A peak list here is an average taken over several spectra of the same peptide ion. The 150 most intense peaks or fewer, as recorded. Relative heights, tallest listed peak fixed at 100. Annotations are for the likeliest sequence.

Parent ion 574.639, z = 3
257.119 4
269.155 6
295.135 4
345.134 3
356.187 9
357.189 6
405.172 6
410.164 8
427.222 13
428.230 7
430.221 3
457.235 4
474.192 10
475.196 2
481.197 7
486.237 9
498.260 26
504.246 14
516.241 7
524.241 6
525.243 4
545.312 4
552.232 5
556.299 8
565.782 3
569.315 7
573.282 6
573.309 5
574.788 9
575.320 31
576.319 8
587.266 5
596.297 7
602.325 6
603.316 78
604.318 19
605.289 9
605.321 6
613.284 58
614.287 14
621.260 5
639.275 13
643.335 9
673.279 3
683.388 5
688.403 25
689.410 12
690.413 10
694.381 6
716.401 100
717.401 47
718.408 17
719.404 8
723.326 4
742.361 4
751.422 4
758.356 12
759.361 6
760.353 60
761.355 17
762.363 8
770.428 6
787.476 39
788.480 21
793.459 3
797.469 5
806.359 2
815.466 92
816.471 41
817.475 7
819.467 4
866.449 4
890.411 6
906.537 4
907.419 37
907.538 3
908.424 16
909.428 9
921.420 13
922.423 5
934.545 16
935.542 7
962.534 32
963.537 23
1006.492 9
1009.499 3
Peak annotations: 269.155 is y2; 356.187 is y3; 427.222 is y4; 498.260 is y5; 613.284 is y6; 760.353 is y7; 907.419 is y8; 1006.492 is y9; 504.246 is b4; 603.316 is b5; 716.401 is b6; 815.466 is b7; 962.534 is b8; 486.237 is b4-H2O; 575.320 is a5; 688.403 is a6; 787.476 is a7; 934.545 is a8; 295.135 is int(FF); 345.134 is int(DAAS); 405.172 is int(FDAA); 410.164 is int(FFD); 481.197 is int(FFDA); 428.230 is y4+i; 576.319 is a5+i; 604.318 is b5+i; 605.321 is b5+2i; 614.287 is y6+i; 689.410 is a6+i; 690.413 is a6+2i; 717.401 is b6+i; 718.408 is b6+2i; 719.404 is b6+3i; 761.355 is y7+i; 762.363 is y7+2i; 788.480 is a7+i; 816.471 is b7+i; 817.475 is b7+2i; 908.424 is y8+i; 909.428 is y8+2i; 935.542 is a8+i; 963.537 is b8+i
Assignment: RPYSVLVFFDAASLH [almost certain]
Elemental formula: C82H120N20O21; Calculated mass: 1720.8937 Da; Cleavages seen: 10 of 14

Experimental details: Biological source: Zea mays. The data were collected using CID fragmentation.